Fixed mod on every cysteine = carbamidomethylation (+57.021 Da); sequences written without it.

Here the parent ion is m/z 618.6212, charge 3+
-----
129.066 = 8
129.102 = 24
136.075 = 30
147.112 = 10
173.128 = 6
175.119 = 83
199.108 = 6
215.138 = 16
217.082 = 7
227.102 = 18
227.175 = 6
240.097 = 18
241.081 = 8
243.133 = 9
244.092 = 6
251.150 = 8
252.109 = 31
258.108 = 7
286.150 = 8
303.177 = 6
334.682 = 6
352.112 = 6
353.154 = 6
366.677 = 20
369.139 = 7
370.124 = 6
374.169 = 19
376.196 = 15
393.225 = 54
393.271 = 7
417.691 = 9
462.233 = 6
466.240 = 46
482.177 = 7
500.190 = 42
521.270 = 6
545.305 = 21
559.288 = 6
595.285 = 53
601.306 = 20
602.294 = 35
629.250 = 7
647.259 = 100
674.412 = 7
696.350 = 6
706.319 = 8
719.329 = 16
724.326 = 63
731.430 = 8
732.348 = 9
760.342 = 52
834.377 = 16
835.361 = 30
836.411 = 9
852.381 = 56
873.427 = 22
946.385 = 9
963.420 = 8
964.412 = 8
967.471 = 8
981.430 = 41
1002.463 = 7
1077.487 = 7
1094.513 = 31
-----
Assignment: NHTM(+15.99)FILEQEEYQR
Probability: 99%
Modifications: oxidation on M4; Formula: C80H120N22O27S; Precursor error: +0.2 ppm; Precursor neutral mass: 1852.842 Da; Specificity: one end was not made by the enzyme; Order not shown by the fragments: N1-H2
Fragment annotation:
-----
129.066 = 8 n/a
129.102 = 24 n/a
136.075 = 30 immonium Y
147.112 = 10 n/a
173.128 = 6 n/a
175.119 = 83 y1
199.108 = 6 n/a
215.138 = 16 LE-CO internal
217.082 = 7 n/a
227.102 = 18 n/a
227.175 = 6 IL internal
240.097 = 18 EQ-H2O internal
241.081 = 8 n/a
243.133 = 9 LE internal
244.092 = 6 n/a
251.150 = 8 n/a
252.109 = 31 b2
258.108 = 7 EQ internal
286.150 = 8 y2-NH3
303.177 = 6 y2
334.682 = 6 n/a
352.112 = 6 n/a
353.154 = 6 b3
366.677 = 20 n/a
369.139 = 7 n/a
370.124 = 6 n/a
374.169 = 19 n/a
376.196 = 15 n/a
393.225 = 54 n/a
393.271 = 7 n/a
417.691 = 9 y6-H2O^2
462.233 = 6 n/a
466.240 = 46 y3
482.177 = 7 b4-H2O
500.190 = 42 b4
521.270 = 6 n/a
545.305 = 21 n/a
559.288 = 6 n/a
595.285 = 53 y4
601.306 = 20 n/a
602.294 = 35 n/a
629.250 = 7 b5-H2O
647.259 = 100 b5
674.412 = 7 n/a
696.350 = 6 n/a
706.319 = 8 y5-H2O
719.329 = 16 n/a
724.326 = 63 y5
731.430 = 8 n/a
732.348 = 9 a6
760.342 = 52 b6
834.377 = 16 y6-H2O
835.361 = 30 y6-NH3
836.411 = 9 n/a
852.381 = 56 y6
873.427 = 22 b7
946.385 = 9 n/a
963.420 = 8 y7-H2O
964.412 = 8 n/a
967.471 = 8 n/a
981.430 = 41 y7
1002.463 = 7 b8
1077.487 = 7 y8-NH3
1094.513 = 31 y8
-----

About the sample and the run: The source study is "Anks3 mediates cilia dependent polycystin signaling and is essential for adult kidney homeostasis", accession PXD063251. Organism: Mus musculus. Conditions of this sample: strain: Pkd1 flox/flox; Pax8rtTA; TetOCre; material: primary kidney cell culture; extract: anti-Anks3 immunoprecipitate, 75 kDa gel band. Digestion was done with trypsin. Instrument used: Q Exactive Plus.